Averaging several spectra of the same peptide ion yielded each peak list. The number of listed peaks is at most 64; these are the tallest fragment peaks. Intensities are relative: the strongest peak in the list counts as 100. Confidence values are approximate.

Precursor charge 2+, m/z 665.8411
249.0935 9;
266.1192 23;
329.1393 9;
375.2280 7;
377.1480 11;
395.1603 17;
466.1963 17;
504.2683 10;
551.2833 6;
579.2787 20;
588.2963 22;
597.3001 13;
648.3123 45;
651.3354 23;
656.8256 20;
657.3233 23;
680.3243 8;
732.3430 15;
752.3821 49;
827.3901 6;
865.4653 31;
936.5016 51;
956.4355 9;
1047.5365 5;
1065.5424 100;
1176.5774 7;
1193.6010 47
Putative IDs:
#1 HQEALTFEVTR 0.99
Mods: none
Matched intensity: 90%
Explained peaks: 249.09 is b2-NH3, 266.12 is b2, 329.14 is int QEA, 375.23 is y3, 377.15 is b3-H2O, 395.16 is b3, 466.20 is b4, 504.27 is y4, 551.28 is a5, 579.28 is b5, 588.30 is y10-H2O++, 597.30 is y10++, 651.34 is y5, 656.83 is prec-H2O++, 657.32 is prec-NH3++, 680.32 is b6, 752.38 is y6, 827.39 is b7, 865.47 is y7, 936.50 is y8, 956.44 is b8, 1047.54 is y9-H2O, 1065.54 is y9, 1176.58 is y10-NH3, 1193.60 is y10

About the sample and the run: Source organism: Zea mays. The spectra were recorded with CID fragmentation.